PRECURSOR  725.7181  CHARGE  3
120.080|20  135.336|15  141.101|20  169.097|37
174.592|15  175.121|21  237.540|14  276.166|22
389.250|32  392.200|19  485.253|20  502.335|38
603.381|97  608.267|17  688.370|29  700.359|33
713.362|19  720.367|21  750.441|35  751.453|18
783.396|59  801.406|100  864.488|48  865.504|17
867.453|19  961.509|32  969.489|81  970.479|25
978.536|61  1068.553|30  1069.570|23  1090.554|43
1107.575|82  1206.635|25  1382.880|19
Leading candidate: KGANESLTPAVENNFTLLTR
Estimated confidence: firm, 99%
Modified residues: none; Elemental formula: C94H155N27O32; Monoisotopic mass: 2174.1331 Da; Explained intensity: 79%; Source protein: MICOS complex subunit MIC60-2 (immt-2, Q9XXN2); Protein's organism: Caenorhabditis elegans; Stretches of unproven order: K1-L7, P9-A10
Annotation: {"b3-H2O(2+)": 120.08, "b2-NH3": 169.10, "y1": 175.12, "y2": 276.17, "y3": 389.25, "b8-H2O(2+)": 392.20, "b10(2+)": 485.25, "y4": 502.34, "y5": 603.38, "b7": 700.36, "b14(2+)": 713.36, "y6": 750.44, "b8-H2O": 783.40, "b8": 801.41, "y7": 864.49, "y8-NH3": 961.51, "b10": 969.49, "y8": 978.54, "b11": 1068.55, "y9-NH3": 1090.55, "y9": 1107.58, "y10": 1206.64}

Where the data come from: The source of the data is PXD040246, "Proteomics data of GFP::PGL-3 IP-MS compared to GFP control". The material is from Caenorhabditis elegans. Experimental condition: material: embryos; treatment: heat stress (26 °C); extract: GFP-Trap immunoprecipitation. The enzyme used for digestion was trypsin. The measurements used Orbitrap Exploris 480 as the mass spectrometer and HCD for fragmentation.